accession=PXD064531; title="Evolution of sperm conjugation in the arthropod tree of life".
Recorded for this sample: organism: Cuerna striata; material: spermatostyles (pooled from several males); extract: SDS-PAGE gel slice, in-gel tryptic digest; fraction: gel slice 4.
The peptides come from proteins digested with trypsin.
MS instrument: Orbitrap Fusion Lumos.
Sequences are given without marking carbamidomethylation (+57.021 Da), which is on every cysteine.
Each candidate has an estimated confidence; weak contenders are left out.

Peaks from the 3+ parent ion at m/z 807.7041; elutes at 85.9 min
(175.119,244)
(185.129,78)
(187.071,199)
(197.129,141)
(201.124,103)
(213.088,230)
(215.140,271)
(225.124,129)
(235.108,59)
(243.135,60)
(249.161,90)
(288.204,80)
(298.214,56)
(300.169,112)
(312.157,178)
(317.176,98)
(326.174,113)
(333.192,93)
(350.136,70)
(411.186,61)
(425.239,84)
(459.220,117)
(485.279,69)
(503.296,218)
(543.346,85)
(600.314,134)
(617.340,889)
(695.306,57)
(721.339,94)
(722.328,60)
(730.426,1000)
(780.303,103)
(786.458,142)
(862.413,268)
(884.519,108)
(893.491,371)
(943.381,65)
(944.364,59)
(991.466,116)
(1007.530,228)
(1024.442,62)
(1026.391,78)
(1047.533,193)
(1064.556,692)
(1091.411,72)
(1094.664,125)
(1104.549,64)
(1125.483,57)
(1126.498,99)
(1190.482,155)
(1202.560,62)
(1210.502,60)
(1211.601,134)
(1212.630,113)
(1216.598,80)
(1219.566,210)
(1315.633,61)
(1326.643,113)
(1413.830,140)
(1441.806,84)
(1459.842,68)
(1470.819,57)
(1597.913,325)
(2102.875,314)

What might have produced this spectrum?
  EIGEYGSGSTNDFGNYINSQIR (firm)

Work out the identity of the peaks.
175.119 y1
187.071 int(GE)
215.140 a2
225.124 b2-H2O
243.135 b2
288.204 y2
300.169 y5-H2O^2
350.136 int(GEY)
411.186 b4-H2O
485.279 y4-H2O
503.296 y4
600.314 y5-NH3
617.340 y5
730.426 y6
893.491 y7
1007.530 y8
1047.533 y9-NH3
1064.556 y9
1210.502 b12
1326.643 y11

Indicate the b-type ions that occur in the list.
b2 and b12.

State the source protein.
Uncharacterized protein (g.34408, A0A1B6EMC8, Cuerna arida), residues 309 to 330; the same sequence is also encoded elsewhere (other genes: 1).

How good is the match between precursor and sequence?
Taking 807.7033 as the calculated m/z, the error equals +1.0 ppm.